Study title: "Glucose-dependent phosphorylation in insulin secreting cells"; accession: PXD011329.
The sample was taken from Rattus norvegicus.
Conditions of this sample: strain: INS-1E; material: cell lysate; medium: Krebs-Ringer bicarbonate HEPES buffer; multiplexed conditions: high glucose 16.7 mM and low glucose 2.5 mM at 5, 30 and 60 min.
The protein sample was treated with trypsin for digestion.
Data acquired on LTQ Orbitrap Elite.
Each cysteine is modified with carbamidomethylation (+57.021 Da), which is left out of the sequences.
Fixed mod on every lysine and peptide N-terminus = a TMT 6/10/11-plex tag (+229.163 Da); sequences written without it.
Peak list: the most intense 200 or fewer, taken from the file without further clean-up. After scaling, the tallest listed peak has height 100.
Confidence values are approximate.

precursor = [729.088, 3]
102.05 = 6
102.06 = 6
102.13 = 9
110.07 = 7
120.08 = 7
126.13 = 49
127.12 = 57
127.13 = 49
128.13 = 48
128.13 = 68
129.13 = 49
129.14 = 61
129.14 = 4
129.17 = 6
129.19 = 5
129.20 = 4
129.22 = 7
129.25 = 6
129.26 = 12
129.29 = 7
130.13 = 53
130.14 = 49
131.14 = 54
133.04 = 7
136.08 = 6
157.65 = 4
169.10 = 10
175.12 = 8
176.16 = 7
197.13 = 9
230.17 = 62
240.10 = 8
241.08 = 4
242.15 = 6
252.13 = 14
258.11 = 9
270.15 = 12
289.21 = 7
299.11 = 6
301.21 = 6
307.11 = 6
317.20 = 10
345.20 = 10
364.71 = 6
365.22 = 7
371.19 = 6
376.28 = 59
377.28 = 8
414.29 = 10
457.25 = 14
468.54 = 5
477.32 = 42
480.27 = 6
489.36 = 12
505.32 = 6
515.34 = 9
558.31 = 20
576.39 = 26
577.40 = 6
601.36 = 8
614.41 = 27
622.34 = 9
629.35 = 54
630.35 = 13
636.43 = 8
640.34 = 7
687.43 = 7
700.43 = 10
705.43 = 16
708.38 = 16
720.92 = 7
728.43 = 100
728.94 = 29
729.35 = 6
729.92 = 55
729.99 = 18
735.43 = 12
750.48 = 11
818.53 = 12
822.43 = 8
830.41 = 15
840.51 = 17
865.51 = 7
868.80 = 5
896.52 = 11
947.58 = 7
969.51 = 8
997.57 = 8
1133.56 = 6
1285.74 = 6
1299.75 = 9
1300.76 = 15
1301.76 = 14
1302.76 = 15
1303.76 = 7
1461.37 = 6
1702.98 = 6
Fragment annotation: 376.28: y(1) +K; 477.32: y(2) +T; 576.39: y(3) +V; 705.43: y(4) +E; 558.31: b(3) +EAQ; 629.35: b(4) +A; 687.43: y(4)-H2O; 252.13: PAT-H2O internal; 270.15: PAT internal; 371.19: LQE internal; 102.05: immonium E; 230.17: tag ion; 126.13: reporter; 127.12: reporter; 127.13: reporter; 128.13: reporter; 128.13: reporter; 129.13: reporter; 129.14: reporter; 129.14: reporter; 130.13: reporter; 130.14: reporter; 131.14: reporter; 377.28: y(1) isotope; 577.40: y(3) isotope; 630.35: b(4) isotope
Match: EAQAVPATLQELEVTK
Posterior probability: 99%
Alternatives: none
PTMs: only the fixed ones
Intensity explained: 53%
Cleavages seen: 6 of 15
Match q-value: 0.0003